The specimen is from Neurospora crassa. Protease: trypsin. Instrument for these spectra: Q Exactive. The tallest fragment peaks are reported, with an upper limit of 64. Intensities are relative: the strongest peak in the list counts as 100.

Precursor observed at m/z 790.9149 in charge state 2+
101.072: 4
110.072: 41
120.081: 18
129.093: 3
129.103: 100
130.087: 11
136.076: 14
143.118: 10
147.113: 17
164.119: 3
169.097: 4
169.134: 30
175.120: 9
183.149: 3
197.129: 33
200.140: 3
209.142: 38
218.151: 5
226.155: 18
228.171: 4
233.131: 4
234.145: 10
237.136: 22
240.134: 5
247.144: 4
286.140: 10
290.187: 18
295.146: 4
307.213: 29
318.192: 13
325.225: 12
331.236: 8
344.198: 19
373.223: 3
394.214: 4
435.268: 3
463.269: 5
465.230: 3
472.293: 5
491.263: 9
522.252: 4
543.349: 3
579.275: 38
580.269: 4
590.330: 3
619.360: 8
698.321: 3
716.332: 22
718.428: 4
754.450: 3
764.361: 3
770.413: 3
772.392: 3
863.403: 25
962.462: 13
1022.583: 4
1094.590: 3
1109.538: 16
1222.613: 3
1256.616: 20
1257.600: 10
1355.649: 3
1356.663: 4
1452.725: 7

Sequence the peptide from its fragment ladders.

Since the precursor at m/z 790.9149 has charge 2+, its neutral mass is 1579.815 Da.

The y series is read from the C-terminus and starts from water plus a proton (19.018):
y1 147.113: +128.095 = K
y2 234.145: +87.032 = S
y(n) 465.230: +231.085 = tentatively A + C(+57.02), order unknown
y(n) 522.252: +57.022 = G
y(n) 579.275: +57.023 = G
y(n) 716.332: +137.057 = H
y(n) 863.403: +147.071 = F
y(n) 962.462: +99.059 = V
y(n) 1109.538: +147.076 = F
y(n) 1256.616: +147.078 = F
y(n) 1452.725: +196.109 = tentatively P + V, order unknown
Intact peptide (MH+) less the final y ion: 128.10 = K

b fragments, read from the N-terminus, starting with one proton (1.007):
b2 226.155: +225.148 = tentatively K + P, order unknown
b3 325.225: +99.070 = V
b4 472.293: +147.068 = F
b5 619.360: +147.067 = F
b6 718.428: +99.068 = V

From b 226.155, y 1452.725 and the neutral mass: 97.05 = P

These steps get as far as KPVFFVFHGG[231.085 Da]SK, leaving the gaps open.

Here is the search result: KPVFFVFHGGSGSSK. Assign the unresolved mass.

The gap of 231.085 is SGS, calculated 231.086.
The peptide's calculated mass is 1579.815 Da.

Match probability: 0.99
Peak assignments:
* 110.07 = imm(H)
* 120.08 = imm(F)
* 129.10 = y1-H2O
* 130.09 = y1-NH3
* 147.11 = y1
* 169.13 = int PV-CO
* 197.13 = int PV
* 226.16 = b2
* 234.15 = y2
* 247.14 = int VF
* 295.15 = int FF
* 307.21 = b3-H2O
* 325.23 = b3
* 344.20 = int PVF
* 394.21 = int VFF
* 465.23 = y5
* 472.29 = b4
* 491.26 = int PVFF
* 522.25 = y6
* 579.28 = y7
* 590.33 = int PVFFV
* 619.36 = b5
* 698.32 = y8-H2O
* 716.33 = y8
* 718.43 = b6
* 863.40 = y9
* 962.46 = y10
* 1109.54 = y11
* 1256.62 = y12
* 1452.73 = y14